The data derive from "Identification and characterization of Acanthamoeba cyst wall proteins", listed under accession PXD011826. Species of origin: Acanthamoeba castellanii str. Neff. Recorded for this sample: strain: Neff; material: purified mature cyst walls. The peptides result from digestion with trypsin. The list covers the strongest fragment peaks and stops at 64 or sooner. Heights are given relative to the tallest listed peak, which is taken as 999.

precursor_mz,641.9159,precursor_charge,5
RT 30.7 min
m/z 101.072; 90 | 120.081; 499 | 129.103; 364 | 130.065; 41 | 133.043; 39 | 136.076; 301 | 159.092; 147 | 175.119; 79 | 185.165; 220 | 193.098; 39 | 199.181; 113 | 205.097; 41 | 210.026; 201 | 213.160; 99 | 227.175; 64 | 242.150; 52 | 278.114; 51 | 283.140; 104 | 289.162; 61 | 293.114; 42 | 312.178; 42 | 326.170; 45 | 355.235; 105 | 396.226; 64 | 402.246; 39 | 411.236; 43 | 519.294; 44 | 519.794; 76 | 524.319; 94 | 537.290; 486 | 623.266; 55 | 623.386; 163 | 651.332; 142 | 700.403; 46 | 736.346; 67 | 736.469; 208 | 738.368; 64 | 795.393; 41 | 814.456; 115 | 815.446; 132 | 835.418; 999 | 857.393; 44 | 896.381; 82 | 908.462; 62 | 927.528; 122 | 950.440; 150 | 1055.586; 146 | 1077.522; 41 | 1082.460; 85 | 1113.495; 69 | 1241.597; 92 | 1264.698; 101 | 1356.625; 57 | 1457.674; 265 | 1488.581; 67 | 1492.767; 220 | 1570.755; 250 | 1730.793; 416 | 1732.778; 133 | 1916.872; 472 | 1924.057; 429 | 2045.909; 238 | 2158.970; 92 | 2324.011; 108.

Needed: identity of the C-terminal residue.
The residue is arginine (R).

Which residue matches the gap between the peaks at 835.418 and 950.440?
Observed 115.022, residue mass 115.027, matched to aspartate (D).

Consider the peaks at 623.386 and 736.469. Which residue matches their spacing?
Spacing 113.083 -> leucine or isoleucine (L/I), residue mass 113.084.

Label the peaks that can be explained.
835.418 -> y7, 120.081 -> imm. F, 537.290 -> y4, 1916.872 -> y15, 1730.793 -> y14, 136.076 -> imm. Y, 1457.674 -> y12, 1570.755 -> y13, 2045.909 -> y16, 185.165 -> a2, 736.469 -> b7, 623.386 -> b6, 950.440 -> y8, 159.092 -> imm. W, 651.332 -> y5, 283.140 -> int(PGQ), 213.160 -> b2, 1241.597 -> y10, 101.072 -> imm. Q, 175.119 -> y1, 1113.495 -> y9, 738.368 -> y6, 396.226 -> int(PGQL), 1356.625 -> y11, 242.150 -> int(QL), 278.114 -> int(GGY), 326.170 -> y5(2+), 857.393 -> y14-NH3(2+), 411.236 -> int(KPGQ), 312.178 -> y2, 293.114 -> int(YE), 205.097 -> int(FG), 133.043 -> imm. C(cam)

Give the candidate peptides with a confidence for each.
VLKPGQLFGGYEWC[Carbamidomethyl]LTDKYDPSNPQHR
Reliability: 99%

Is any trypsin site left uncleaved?
No cut occurred after K18, so the count is 1.

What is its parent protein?
Methyltransferase (ACA1_237870, L8GKC5), residues 192 to 218.